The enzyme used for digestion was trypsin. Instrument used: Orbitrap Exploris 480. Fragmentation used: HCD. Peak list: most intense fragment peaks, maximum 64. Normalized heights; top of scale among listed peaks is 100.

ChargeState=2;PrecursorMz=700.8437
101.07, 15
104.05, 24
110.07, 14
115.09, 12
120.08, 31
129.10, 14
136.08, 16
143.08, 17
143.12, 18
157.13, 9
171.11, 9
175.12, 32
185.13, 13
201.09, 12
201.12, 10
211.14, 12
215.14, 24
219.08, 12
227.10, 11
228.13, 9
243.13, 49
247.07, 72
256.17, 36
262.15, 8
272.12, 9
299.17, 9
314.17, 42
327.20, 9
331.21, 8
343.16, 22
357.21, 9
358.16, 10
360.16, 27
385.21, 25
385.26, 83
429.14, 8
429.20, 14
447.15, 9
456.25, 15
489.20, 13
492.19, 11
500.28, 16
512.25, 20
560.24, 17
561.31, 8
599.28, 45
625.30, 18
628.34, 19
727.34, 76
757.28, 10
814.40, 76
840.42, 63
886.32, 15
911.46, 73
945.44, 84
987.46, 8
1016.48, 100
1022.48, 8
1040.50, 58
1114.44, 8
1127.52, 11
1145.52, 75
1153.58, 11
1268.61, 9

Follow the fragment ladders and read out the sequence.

Precursor neutral mass is 1399.673 Da (m/z 700.8437, charge state 2+).

y series read C-terminus first; origin at water plus a proton (19.018):
y1 175.12: +156.10 = R
y3 385.26: +210.14 = maybe L/I + P; order not shown
y4 500.28: +115.02 = D
y5 628.34: +128.06 = Q
y? 814.40: +186.06 = maybe W, or A + D, or E + G; order not shown
y? 945.44: +131.04 = M
y? 1016.48: +71.04 = A
y? 1145.52: +129.04 = E
From the last y ion to the intact peptide (MH+): 255.16 = maybe R + V; order not shown

b series read N-terminus first; origin at a proton (1.007):
b2 143.08: +142.07 = perhaps A + A
b3 256.17: +113.09 = L/I
b4 385.21: +129.04 = E
b5 456.25: +71.04 = A

Partial sequence: <142.07>LEAM<186.06>QD<210.14>R. Read L as L or I.

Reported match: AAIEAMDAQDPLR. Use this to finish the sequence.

The gap of 142.07 is AA, calculated 142.074.
The gap of 186.06 is DA, calculated 186.064.
The gap of 210.14 is PL, calculated 210.137.
Peptide mass: 1399.677 Da (calculated).

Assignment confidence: high, 99%
Fragment annotation:
- Q immonium, 101.07
- M immonium, 104.05
- a2, 115.09
- b2, 143.08
- y1, 175.12
- b3, 256.17
- internal AIE, 314.17
- a4, 357.21
- b4, 385.21
- y3, 385.26
- internal EAMD, 447.15
- b5, 456.25
- y4, 500.28
- y5, 628.34
- y7, 814.40
- y8, 945.44
- y9, 1016.48
- y10-18, 1127.52
- y10, 1145.52